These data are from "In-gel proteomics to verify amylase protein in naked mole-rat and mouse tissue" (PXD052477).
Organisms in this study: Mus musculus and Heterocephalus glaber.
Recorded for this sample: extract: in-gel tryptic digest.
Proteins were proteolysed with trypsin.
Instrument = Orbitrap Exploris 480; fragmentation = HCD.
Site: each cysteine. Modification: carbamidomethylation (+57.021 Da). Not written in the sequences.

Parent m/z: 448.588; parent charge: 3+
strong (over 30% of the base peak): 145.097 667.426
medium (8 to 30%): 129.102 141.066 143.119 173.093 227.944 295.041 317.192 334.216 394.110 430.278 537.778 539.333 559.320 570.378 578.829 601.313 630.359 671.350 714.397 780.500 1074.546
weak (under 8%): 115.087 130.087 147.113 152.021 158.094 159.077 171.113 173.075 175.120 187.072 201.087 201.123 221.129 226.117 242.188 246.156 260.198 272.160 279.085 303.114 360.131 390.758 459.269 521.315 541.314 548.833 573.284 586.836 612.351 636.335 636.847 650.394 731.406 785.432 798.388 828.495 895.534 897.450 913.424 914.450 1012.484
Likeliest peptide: LKCAAGLAELAAR, probability 99%
Formula: C57H102N18O17S | Monoisotopic mass: 1342.7391 Da | Share of listed intensity explained: 23% | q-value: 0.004 | Precursor neutral mass: 1342.742 Da | Stretches of unproven order: L1-K2, C3-G6
Assigned peaks: y1-NH3 158.094; y1 175.120; b2 242.188; y2 246.156; int CAA 303.114; y3 317.192; int CAAG 360.131; y4 430.278; y5-H2O 541.314; y5 559.320; b6 601.313; y6-H2O 612.351; y6 630.359; b7 714.397; b8 785.432; b9-NH3 897.450